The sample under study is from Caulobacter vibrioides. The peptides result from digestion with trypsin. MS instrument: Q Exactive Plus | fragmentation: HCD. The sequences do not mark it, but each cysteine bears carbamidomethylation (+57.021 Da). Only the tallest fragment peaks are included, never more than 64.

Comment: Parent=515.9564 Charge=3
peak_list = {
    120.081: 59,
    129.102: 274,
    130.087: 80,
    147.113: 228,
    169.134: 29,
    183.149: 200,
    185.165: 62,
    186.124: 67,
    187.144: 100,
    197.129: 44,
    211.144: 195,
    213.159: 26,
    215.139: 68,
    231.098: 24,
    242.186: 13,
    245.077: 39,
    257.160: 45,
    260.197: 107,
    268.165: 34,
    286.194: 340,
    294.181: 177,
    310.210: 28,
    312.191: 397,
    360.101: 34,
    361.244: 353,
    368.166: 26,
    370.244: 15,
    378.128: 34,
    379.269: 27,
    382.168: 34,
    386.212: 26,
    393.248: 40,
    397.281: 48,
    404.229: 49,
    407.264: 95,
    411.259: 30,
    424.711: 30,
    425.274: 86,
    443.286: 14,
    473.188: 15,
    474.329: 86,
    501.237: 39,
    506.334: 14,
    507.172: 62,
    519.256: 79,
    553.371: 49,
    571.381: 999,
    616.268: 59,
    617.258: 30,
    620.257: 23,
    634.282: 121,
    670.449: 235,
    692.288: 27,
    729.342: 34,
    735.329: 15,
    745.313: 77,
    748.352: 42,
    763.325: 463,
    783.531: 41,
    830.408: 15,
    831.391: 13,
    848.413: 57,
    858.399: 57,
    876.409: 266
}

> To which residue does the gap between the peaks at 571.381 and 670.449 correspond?
The residue mass of valine (V) is 99.068, which matches the gap of 99.068.

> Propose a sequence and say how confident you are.
AGKFDDEIVPITIK [high]

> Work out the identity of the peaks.
y1+ 147.11
y2+ 260.20
y3+ 361.24
y4+ 474.33
y5+ 571.38
y5++ 286.19
y6+ 670.45
y7+ 783.53
b3+ 257.16
b4+ 404.23
b5+ 519.26
b6+ 634.28
b7+ 763.33
b7++ 382.17
b8+ 876.41
y1-H2O+ 129.10
y1-NH3+ 130.09
y2-H2O+ 242.19
y5-H2O+ 553.37
b3-H2O++ 120.08
b6-H2O+ 616.27
b6-NH3+ 617.26
b7-H2O+ 745.31
b8-H2O+ 858.40
a7+ 735.33
a8+ 848.41
internal VP-CO 169.13
internal PI-CO 183.15
internal IV-CO 185.17
internal GK 186.12
internal IT-CO 187.14
internal VP 197.13
internal PI 211.14
internal IV 213.16
internal IT 215.14
internal DE 245.08
internal PIT-H2O 294.18
internal IVP 310.21
internal PIT 312.19
internal DDE 360.10
internal FDD 378.13
internal VPIT 411.26
internal PITI 425.27
internal DDEI 473.19
internal FDDE 507.17

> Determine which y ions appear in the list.
y1, y2, y3, y4, y5, y6 and y7.

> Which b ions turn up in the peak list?
b3, b4, b5, b6, b7 and b8.

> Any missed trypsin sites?
1 missed, following K3.